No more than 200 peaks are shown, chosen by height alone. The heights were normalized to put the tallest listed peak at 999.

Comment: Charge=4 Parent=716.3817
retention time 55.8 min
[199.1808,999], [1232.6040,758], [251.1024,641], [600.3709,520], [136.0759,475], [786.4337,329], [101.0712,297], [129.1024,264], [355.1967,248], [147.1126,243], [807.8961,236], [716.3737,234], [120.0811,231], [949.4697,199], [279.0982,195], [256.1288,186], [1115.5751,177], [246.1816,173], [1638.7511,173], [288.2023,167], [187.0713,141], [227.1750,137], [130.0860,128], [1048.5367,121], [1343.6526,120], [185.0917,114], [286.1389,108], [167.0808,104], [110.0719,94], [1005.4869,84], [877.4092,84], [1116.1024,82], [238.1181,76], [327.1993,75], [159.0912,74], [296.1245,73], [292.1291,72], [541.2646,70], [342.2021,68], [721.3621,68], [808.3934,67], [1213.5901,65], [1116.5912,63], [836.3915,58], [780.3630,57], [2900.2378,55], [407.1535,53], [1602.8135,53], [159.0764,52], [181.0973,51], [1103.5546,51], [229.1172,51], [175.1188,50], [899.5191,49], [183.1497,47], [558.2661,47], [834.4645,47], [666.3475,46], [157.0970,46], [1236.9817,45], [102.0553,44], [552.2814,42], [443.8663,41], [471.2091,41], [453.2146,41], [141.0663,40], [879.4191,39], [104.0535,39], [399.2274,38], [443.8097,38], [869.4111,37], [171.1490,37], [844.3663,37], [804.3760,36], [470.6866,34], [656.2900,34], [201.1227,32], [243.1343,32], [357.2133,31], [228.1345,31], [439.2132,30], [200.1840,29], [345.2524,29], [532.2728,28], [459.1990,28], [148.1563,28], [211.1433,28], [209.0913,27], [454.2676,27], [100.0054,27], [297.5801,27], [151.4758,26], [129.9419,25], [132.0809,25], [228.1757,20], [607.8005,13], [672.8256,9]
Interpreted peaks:
| m/z | ion |
|---|---|
| 101.0712 | Q immonium |
| 102.0553 | E immonium |
| 110.0719 | H immonium |
| 129.1024 | y1-18 |
| 130.0860 | y1-17 |
| 136.0759 | Y immonium |
| 147.1126 | y1 |
| 199.1808 | a2 |
| 200.1840 | a2 isotope |
| 227.1750 | b2 |
| 228.1757 | b2 isotope |
| 238.1181 | int(PSA-18) |
| 246.1816 | y2 |
| 256.1288 | int(PSA) |
| 342.2021 | b3 |
| 345.2524 | y3 |
| 355.1967 | int(PSAV) |
| 357.2133 | int(SAVV) |
| 407.1535 | int(DYQ) |
| 454.2676 | int(PSAVV) |
| 600.3709 | y6 |
| 786.4337 | y8 |
| 899.5191 | y9 |
Possible peptides:
  LIDYQPDADHNRVVVEVIGEPSAVVK (0.90)
Mods: none
Molecular formula: C127H204N34O41
Monoisotopic mass: 2861.4923 Da
Error: +1.9 ppm
Intensity explained: 42%
Bond coverage: 8 of 25
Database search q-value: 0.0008
From protein: glutamate formimidoyltransferase (ftcD, A0A0B7GVZ6)
Residues: 34-59
Measured neutral mass: 2861.498 Da
Residues the ladder does not order: Y4-V17, G19-E20, P21-A23
Likely co-fragmented peptide: GEVVVIDENFGVR (2+), giving y1 175.1188, b2 187.0713, b3 286.1389, y6 721.3621, y7 836.3915, y8 949.4697, y9 1048.5367

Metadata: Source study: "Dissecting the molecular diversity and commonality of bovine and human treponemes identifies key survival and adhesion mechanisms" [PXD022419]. The sample: material: cell pellet. The sample was digested using trypsin. Instrument for these spectra: Q Exactive.